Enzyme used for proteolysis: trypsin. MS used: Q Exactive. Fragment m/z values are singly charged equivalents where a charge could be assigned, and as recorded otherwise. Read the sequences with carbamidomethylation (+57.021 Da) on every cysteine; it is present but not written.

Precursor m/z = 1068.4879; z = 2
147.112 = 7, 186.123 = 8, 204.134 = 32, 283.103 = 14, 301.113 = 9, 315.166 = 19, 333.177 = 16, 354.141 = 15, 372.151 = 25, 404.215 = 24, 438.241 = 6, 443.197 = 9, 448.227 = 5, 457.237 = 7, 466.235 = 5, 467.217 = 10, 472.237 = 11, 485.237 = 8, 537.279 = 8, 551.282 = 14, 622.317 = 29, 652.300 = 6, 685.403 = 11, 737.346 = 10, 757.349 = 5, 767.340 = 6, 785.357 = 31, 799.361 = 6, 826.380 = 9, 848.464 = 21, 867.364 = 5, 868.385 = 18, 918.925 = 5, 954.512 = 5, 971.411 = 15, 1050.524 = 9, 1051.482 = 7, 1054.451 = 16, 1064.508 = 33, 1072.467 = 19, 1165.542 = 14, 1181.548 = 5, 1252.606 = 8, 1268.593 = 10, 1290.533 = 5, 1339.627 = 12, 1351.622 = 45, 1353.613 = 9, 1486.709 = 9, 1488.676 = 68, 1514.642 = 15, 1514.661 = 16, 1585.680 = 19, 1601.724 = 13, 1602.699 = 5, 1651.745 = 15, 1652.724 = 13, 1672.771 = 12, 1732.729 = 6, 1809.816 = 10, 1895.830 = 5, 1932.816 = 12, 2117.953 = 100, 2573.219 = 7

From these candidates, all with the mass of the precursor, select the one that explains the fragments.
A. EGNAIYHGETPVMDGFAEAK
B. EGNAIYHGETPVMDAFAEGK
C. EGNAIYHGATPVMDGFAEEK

It's B: EGNAIYHGETPVMDAFAEGK.

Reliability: confident, 99%
Assigned peaks: y1 +K 147.112, y2 +G 204.134, y3 +E 333.177, y4 +A 404.215, y5 +F 551.282, y6 +A 622.317, y7 +D 737.346, y8 +M 868.385, y10 +PV 1064.508, y11 +T 1165.542, y13 +GE 1351.622, y14 +H 1488.676, y15 +Y 1651.745, y15++ 826.380, b3 +EGN 301.113, b4 +A 372.151, b5 +I 485.237, b7 +YH 785.357, b9 +GE 971.411, b10 +T 1072.467, b12 +PV 1268.593, b14 +MD 1514.661, b15 +A 1585.680, b18 +FAE 1932.816, y2-H2O 186.123, y3-H2O 315.166, b3-H2O 283.103, b4-H2O 354.141, b5-H2O 467.217, b7-H2O 767.340, b10-H2O 1054.451, a5 457.237, int. PVMD 443.197